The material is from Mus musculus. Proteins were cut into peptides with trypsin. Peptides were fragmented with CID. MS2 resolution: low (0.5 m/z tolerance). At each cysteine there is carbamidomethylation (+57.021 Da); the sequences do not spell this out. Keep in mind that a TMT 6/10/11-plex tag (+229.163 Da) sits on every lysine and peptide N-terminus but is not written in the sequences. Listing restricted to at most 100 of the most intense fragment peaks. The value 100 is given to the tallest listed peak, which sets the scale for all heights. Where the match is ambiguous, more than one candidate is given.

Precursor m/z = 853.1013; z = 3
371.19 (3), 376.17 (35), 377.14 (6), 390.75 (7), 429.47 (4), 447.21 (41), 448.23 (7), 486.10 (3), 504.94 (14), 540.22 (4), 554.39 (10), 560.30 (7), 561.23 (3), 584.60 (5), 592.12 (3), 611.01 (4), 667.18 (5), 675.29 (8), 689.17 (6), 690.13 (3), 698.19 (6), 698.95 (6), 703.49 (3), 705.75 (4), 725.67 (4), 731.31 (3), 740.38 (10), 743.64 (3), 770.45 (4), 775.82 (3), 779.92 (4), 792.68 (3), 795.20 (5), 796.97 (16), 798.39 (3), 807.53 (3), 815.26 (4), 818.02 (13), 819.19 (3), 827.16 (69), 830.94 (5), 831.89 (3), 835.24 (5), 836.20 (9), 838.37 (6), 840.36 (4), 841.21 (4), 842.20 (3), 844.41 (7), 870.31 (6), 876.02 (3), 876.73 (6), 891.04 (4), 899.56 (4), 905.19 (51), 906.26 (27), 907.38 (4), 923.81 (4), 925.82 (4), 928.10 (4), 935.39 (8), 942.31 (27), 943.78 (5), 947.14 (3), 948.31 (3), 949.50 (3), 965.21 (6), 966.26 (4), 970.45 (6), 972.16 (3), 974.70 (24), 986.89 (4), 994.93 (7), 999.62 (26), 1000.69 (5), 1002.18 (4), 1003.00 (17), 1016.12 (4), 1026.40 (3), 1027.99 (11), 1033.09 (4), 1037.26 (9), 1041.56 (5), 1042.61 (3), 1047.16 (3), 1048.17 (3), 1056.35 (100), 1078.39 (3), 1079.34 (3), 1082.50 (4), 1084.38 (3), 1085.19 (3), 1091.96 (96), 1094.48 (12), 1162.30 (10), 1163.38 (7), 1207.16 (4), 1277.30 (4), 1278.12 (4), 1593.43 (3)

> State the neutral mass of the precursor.
With 1.00728 as the proton mass, (m/z − 1.00728) × 3 = 2556.282 Da.

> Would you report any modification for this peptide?
No, none to report.

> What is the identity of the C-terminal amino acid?
K, that is, lysine.

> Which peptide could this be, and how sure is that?
GTSDDSIPCPGYLFEEIAK (prob. 99%)

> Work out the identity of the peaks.
* 376.17 = y1
* 377.14 = y1 isotope
* 447.21 = y2
* 448.23 = y2 isotope
* 560.30 = y3
* 561.23 = y3 isotope
* 698.19 = y10^2
* 740.38 = b12^2
* 796.97 = b13^2
* 818.02 = y12-H2O^2 or y5
* 827.16 = y12^2
* 905.19 = b7
* 906.26 = b7 isotope
* 999.62 = b16^2
* 1002.18 = b8
* 1056.35 = b17^2
* 1078.39 = y7
* 1079.34 = y7 isotope
* 1091.96 = b18^2
* 1162.30 = b9
* 1163.38 = b9 isotope

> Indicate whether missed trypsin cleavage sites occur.
Zero.

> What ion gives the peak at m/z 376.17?
Peak m/z 376.17 -> y1: the last residue (K), charge 1+.

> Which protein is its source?
AP-4 complex accessory subunit Tepsin (Tepsin, Q3U3N6), residues 23 to 41.

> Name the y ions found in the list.
y1, y2, y3, y7, y10 and y12.